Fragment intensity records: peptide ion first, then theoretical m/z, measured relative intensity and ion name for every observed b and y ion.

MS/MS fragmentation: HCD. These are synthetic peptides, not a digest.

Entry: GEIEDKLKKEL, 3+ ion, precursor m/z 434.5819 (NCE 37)
132.102: 392 [y1]; 187.071: 999 [b2]
261.145: 81 [y2]; 300.155: 48 [b3]
379.760: 391 [y6²⁺]; 389.239: 685 [y3]
437.274: 466 [y7²⁺]; 501.795: 715 [y8²⁺]
517.334: 712 [y4]; 521.301: 20 [b9²⁺]
558.337: 371 [y9²⁺]; 630.419: 435 [y5]
758.513: 224 [y6]; 873.540: 310 [y7]
1002.583: 245 [y8]

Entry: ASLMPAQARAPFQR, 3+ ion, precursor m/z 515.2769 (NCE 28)
159.076: 28 [b2]; 175.119: 9 [y1]
272.160: 76 [b3]; 274.153: 1 [y4²⁺]
309.672: 1 [y5²⁺]; 387.722: 1 [y6²⁺]
403.201: 10 [b4]; 423.241: 4 [y7²⁺]
450.246: 1 [y3]; 487.270: 6 [y8²⁺]
522.789: 16 [y9²⁺]; 547.299: 3 [y4]
571.315: 999 [y10²⁺]; 618.336: 3 [y5]
636.835: 299 [y11²⁺]; 685.356: 2 [b13²⁺]
693.377: 179 [y12²⁺]; 736.893: 41 [y13²⁺]

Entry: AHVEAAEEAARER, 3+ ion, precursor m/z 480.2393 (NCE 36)
175.119: 173 [y1]; 209.103: 876 [b2]
230.635: 2 [y3²⁺]; 266.154: 8 [y4²⁺]
301.672: 134 [y5²⁺]; 304.162: 43 [y2]
308.172: 127 [b3]; 366.193: 140 [y6²⁺]
430.715: 29 [y7²⁺]; 437.214: 30 [b4]
460.263: 7 [y3]; 466.233: 91 [y8²⁺]
501.752: 365 [y9²⁺]; 508.251: 33 [b5]
531.300: 20 [y4]; 566.273: 716 [y10²⁺]
568.278: 5 [b11²⁺]; 579.289: 20 [b6]
602.337: 47 [y5]; 615.807: 999 [y11²⁺]
684.337: 14 [y12²⁺]; 708.331: 8 [b7]
731.379: 33 [y6]; 837.374: 2 [b8]
860.422: 27 [y7]; 931.459: 24 [y8]
1002.496: 26 [y9]; 1131.539: 8 [y10]

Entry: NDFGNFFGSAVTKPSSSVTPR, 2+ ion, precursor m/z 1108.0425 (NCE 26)
175.119: 34 [y1]; 230.077: 37 [b2]
272.172: 117 [y2]; 373.219: 78 [y3]
377.146: 41 [b3]; 434.167: 26 [b4]
472.288: 35 [y4]; 548.210: 42 [b5]
559.320: 34 [y5]; 646.352: 41 [y6]
687.373: 32 [y14²⁺]; 695.278: 132 [b6]
733.384: 45 [y7]; 760.907: 50 [y15²⁺]
830.437: 999 [y8]; 834.441: 62 [y16²⁺]
842.347: 61 [b7]; 891.463: 33 [y17²⁺]
919.973: 93 [y18²⁺]; 958.532: 172 [y9]
986.400: 33 [b9]; 993.508: 500 [y19²⁺]
1051.021: 78 [y20²⁺]; 1057.437: 48 [b10]
1059.579: 388 [y10]; 1156.506: 66 [b11]
1158.648: 146 [y11]; 1229.685: 124 [y12]
1257.553: 37 [b12]; 1316.717: 112 [y13]
1373.738: 346 [y14]; 1385.648: 72 [b13]
1520.807: 177 [y15]; 1667.875: 37 [y16]
1842.866: 34 [b18]

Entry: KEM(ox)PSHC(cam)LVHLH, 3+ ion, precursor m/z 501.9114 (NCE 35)
156.077: 999 [y1]; 258.145: 14 [b2]
269.161: 106 [y2]; 363.666: 21 [b6²⁺]
389.705: 19 [y6²⁺]; 405.180: 19 [b3]
406.220: 59 [y3]; 443.681: 35 [b7²⁺]
458.235: 32 [y7²⁺]; 500.223: 44 [b8²⁺]
505.288: 38 [y4]; 549.757: 36 [b9²⁺]
550.277: 69 [y9²⁺]; 589.265: 24 [b5]
618.372: 26 [y5]; 688.316: 14 [y11²⁺]
726.324: 23 [b6]; 778.403: 51 [y6]
915.462: 13 [y7]; 999.439: 11 [b8]
1098.507: 29 [b9]

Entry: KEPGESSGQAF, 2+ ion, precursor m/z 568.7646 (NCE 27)
166.086: 999 [y1]; 237.123: 728 [y2]
258.145: 171 [b2]; 314.650: 3 [b6²⁺]
355.198: 18 [b3]; 358.167: 6 [b7²⁺]
365.182: 19 [y3]; 386.677: 33 [b8²⁺]
412.219: 21 [b4]; 422.203: 16 [y4]
450.707: 319 [b9²⁺]; 486.225: 476 [b10²⁺]
509.235: 18 [y5]; 541.262: 192 [b5]
596.267: 44 [y6]; 628.294: 64 [b6]
715.326: 101 [b7]; 725.310: 3 [y7]
772.347: 92 [b8]; 782.332: 6 [y8]
879.384: 329 [y9]; 900.406: 568 [b9]
971.443: 399 [b10]; 1008.427: 3 [y10]

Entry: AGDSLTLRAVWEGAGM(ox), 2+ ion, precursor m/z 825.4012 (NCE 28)
129.066: 32 [b2]; 166.053: 500 [y1]
223.075: 999 [y2]; 244.093: 59 [b3]
294.112: 214 [y3]; 331.125: 59 [b4]
351.133: 361 [y4]; 444.209: 43 [b5]
480.176: 156 [y5]; 650.338: 32 [b12²⁺]
658.341: 42 [b7]; 666.255: 279 [y6]
678.849: 67 [b13²⁺]; 714.367: 29 [b14²⁺]
742.878: 32 [b15²⁺]; 814.442: 127 [b8]
885.479: 118 [b9]; 984.547: 566 [b10]
992.462: 127 [y9]; 1105.546: 82 [y10]
1170.627: 339 [b11]; 1206.594: 133 [y11]
1299.669: 403 [b12]; 1319.678: 58 [y12]
1356.691: 132 [b13]; 1427.728: 274 [b14]
1484.749: 130 [b15]